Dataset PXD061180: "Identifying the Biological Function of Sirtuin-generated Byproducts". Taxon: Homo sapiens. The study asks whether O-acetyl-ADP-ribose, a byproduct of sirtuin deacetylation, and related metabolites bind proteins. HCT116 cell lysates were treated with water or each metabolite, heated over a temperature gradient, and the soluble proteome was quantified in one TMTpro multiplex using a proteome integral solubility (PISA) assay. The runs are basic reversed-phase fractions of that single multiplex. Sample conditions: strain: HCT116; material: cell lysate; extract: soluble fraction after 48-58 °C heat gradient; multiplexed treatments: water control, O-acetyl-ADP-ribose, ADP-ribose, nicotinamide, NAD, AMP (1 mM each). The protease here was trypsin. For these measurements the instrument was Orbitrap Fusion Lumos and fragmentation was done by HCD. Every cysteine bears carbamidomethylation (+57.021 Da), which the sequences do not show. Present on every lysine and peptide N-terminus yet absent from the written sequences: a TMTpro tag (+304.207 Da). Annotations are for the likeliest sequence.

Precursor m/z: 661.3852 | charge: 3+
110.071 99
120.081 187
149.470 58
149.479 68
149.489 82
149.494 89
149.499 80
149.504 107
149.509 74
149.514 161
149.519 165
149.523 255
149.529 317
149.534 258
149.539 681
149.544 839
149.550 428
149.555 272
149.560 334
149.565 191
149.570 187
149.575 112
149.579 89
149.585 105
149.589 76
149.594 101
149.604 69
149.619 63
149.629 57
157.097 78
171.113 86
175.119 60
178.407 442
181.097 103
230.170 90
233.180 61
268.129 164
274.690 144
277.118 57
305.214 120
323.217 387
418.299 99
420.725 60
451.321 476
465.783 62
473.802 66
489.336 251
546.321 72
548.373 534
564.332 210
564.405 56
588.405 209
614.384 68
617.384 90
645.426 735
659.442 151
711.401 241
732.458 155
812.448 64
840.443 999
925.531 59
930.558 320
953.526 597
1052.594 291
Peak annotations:
y1 +K	451.321
y2 +P	548.373
y2++	274.690
y3 +P	645.426
y3++	323.217
y4 +S	732.458
y6 +PT	930.558
y6++	465.783
b3 +GTT	564.332
b4 +F	711.401
b5 +E	840.443
b6 +L	953.526
b7 +V	1052.594
b3-H2O	546.321
a5	812.448
a6	925.531
int FE	277.118
immonium F	120.081
cleaved tag	305.214
Plausible peptides:
#1 GTTFELVPTSPPK: almost certain
Modifications: only the fixed ones
Monoisotopic mass: 1981.1381 Da
Mass error: -2.2 ppm
Matched intensity: 43%
Cleavages seen: 9 of 12
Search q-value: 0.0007
Cleavage: one end was not made by the enzyme
Residues whose order the peaks leave open: G1-T3, P8-T9